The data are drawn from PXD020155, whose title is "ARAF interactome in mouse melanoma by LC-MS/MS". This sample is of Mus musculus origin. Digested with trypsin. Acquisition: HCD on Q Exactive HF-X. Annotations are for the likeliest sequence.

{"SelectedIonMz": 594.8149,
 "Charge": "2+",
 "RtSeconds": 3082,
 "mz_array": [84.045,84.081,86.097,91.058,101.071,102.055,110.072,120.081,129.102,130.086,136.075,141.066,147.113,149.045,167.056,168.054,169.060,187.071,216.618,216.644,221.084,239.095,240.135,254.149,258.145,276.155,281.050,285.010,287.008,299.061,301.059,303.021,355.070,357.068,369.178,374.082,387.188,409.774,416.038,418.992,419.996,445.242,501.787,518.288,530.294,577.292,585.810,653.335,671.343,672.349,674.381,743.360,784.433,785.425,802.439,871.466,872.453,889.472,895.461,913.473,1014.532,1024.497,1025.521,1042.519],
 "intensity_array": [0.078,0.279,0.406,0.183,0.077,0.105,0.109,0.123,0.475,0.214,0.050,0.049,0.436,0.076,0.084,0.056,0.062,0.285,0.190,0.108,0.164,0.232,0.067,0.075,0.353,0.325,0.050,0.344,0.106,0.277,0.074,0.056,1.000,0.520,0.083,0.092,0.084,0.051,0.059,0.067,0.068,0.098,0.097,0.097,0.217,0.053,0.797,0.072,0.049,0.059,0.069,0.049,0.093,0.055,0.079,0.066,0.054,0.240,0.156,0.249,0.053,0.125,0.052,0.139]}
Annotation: 147.11 y(1) +K | 276.16 y(2) +E | 518.29 y(4) +EI | 802.44 y(6) +RQ | 530.29 y(8)^2 +KE | 258.15 b(2) +EK | 387.19 b(3) +E | 671.34 b(5) +RQ | 913.47 b(7) +EI | 1042.52 b(8) +E | 129.10 y(1)-18 | 130.09 y(1)-17 | 784.43 y(6)-18 | 240.14 b(2)-18 | 369.18 b(3)-18 | 653.34 b(5)-18 | 895.46 b(7)-18 | 1024.50 b(8)-18 | 102.06 a(1) | 585.81 parent-18^2 | 84.05 immonium E-18 | 84.08 immonium K-17 | 86.10 immonium L/I | 101.07 immonium Q
Peptide call: EKERQEIEK
Probability: 0.95
Precursor mass error: +0.5 ppm; Share of listed intensity explained: 48%; Bond coverage: 6 of 8; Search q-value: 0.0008; Protein: RNA-binding protein 25 (Rbm25, B2RY56); Position in protein: 298-306; Species: Mus musculus; Neutral mass: 1187.615 Da; Order taken from the database: R4-Q5, E6-I7